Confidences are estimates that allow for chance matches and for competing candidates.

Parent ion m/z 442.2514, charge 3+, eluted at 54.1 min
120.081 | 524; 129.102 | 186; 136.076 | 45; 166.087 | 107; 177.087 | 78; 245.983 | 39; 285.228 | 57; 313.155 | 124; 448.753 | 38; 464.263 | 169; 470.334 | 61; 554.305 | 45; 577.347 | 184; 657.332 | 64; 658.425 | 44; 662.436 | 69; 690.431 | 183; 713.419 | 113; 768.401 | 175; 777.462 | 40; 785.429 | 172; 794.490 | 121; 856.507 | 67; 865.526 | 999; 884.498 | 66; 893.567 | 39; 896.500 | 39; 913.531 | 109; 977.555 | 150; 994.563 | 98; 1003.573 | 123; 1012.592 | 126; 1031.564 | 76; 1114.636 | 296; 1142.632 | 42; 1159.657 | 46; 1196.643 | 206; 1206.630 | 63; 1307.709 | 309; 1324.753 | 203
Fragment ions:
166.087  y1+
313.155  y2+
1196.643  y10+
785.429  b7+
913.531  b8+
1012.592  b9+
1159.657  b10+
554.305  b5-NH3+
768.401  b7-NH3+
896.500  b8-NH3+
448.753  b8-NH3++
1142.632  b10-NH3+
120.081  imm(F)
Sequences that fit:
1. KTRANVDKVFF [0.99]
PTMs: none
Calculated mass: 1323.7299 Da
Precursor mass error: +1.8 ppm
Explained intensity: 31%
Backbone bonds with an ion: 5 of 10
Neutral mass: 1323.732 Da
Order not shown by the fragments: T2-D7

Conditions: The biological source of the sample is Homo sapiens. The peptides were analyzed without enzymatic digestion. Instrument for these spectra: Orbitrap Ascend.